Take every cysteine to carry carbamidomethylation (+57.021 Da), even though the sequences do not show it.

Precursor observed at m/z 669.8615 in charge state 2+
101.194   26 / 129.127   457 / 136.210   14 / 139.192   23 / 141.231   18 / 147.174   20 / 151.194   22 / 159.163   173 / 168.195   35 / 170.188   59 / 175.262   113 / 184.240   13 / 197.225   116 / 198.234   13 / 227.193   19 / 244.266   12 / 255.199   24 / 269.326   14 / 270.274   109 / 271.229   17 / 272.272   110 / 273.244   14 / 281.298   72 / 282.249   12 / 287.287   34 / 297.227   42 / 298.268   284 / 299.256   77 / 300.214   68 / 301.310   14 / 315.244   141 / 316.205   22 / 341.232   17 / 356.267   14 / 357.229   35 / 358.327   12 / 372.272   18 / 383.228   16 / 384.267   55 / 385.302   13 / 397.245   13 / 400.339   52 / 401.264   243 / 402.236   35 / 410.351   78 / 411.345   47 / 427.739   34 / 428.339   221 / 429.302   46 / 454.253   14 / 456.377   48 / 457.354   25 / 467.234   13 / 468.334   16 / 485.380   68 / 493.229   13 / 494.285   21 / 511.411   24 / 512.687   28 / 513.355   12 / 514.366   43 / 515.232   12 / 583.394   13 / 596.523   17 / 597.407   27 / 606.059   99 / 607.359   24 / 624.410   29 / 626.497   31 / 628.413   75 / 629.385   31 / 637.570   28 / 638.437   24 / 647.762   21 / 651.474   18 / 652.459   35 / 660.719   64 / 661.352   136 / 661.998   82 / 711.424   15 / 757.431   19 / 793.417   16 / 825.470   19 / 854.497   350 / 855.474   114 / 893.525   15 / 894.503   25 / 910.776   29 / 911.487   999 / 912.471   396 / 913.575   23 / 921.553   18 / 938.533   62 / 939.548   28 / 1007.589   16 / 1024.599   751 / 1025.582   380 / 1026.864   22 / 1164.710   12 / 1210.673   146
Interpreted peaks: none made
Proposed peptides: not identified
Neutral mass: 1337.708 Da

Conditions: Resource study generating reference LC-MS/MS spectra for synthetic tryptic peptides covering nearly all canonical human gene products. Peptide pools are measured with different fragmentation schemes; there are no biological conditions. Sample conditions: run type: standard. Fragmentation = HCD. No biological sample was used; the peptides were synthesised.